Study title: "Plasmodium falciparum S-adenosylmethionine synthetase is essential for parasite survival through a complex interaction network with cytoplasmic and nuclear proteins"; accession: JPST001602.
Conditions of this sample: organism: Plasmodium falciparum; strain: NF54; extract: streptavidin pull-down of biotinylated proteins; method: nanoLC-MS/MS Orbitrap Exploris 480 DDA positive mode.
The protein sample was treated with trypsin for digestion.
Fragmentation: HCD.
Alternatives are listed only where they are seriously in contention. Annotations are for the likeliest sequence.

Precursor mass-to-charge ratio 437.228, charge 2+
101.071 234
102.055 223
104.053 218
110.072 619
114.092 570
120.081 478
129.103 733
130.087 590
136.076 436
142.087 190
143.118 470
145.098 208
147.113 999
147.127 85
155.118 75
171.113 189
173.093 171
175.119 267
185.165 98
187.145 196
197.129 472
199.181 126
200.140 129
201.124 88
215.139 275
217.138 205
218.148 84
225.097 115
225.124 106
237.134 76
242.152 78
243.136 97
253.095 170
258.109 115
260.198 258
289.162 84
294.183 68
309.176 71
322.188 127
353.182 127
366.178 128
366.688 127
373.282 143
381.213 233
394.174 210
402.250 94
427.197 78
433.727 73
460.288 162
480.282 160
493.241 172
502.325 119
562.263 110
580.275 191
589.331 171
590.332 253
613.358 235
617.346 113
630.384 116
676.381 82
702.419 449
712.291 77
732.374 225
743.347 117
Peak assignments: 110.07 = imm(H); 114.09 = a1; 120.08 = imm(F); 129.10 = y1-H2O; 130.09 = y1-NH3; 142.09 = b1; 147.11 = y1; 294.18 = y2; 309.18 = y5++; 366.18 = a3; 366.69 = y6++; 381.21 = y3; 394.17 = b3; 480.28 = y4; 493.24 = b4; 562.26 = b5-H2O; 580.28 = b5; 617.35 = y5; 732.37 = y6
Peptide matches:
1. [Acetyl]-VDHVSFK (99%)
Modifications: acetylation on the N-terminus
Molecular formula: C40H60N10O12
Explained intensity: 44%
Bond coverage: 6 of 6
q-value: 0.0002